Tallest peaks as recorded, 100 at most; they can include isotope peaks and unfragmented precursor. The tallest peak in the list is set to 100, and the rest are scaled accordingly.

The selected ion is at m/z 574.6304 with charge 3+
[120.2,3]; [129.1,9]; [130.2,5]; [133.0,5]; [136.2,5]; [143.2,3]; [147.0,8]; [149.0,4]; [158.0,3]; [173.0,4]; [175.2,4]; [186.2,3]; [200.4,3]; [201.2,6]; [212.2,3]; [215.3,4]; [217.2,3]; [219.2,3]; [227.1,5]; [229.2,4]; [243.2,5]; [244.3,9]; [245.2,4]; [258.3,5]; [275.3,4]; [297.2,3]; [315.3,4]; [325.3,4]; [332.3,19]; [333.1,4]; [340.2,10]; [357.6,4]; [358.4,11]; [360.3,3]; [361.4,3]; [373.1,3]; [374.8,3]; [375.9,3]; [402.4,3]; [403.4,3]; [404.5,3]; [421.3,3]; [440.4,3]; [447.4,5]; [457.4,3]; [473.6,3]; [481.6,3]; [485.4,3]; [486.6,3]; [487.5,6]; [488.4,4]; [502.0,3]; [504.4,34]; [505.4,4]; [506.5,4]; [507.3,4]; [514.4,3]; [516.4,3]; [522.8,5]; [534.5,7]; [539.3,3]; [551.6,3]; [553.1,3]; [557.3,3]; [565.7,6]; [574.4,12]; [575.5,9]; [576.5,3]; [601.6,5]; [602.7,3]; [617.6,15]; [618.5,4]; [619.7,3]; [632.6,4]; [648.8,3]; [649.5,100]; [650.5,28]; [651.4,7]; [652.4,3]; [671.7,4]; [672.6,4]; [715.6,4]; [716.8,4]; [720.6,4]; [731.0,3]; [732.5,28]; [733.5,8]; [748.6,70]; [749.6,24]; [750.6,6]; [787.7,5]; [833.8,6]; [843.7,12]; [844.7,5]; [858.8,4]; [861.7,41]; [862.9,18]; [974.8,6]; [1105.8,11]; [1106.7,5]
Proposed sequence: RYTLN[Deamidated]VLEDLGDGQK
Confidence: confident, 99%
Mods: deamidation on N5
Formula: C74H120N20O27
Monoisotopic mass: 1720.8632 Da
Share of listed intensity explained: 57%
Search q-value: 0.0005
Observed mass: 1720.869 Da
Matched peaks: 649.5: b5, 748.6: b6, 861.7: b7, 504.4: y5, 650.5: b5 13C, 732.5: y7, 749.6: b6 13C, 332.3: y3, 862.9: b7 13C, 617.6: y6, 843.7: b7-H2O, 1105.8: b9, 733.5: y7 13C, 534.5: b4, 844.7: b7-H2O 13C, 1106.7: b9 13C, 136.2: immonium Y, 447.4: y4, 618.5: y6 13C, 275.3: y2, 505.4: y5 13C, 516.4: b4-H2O

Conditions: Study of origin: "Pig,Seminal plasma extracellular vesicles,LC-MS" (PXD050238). In terms of species, the sample is from Sus scrofa domesticus. The sample: strain: Yorkshire; material: seminal plasma extracellular vesicles; extract: ultracentrifugation-isolated vesicles, urea lysis, FASP trypsin digest. Enzyme used for proteolysis: trypsin. Instrument and fragmentation method: Orbitrap Fusion, HCD. Fragment tolerance: 0.5 m/z.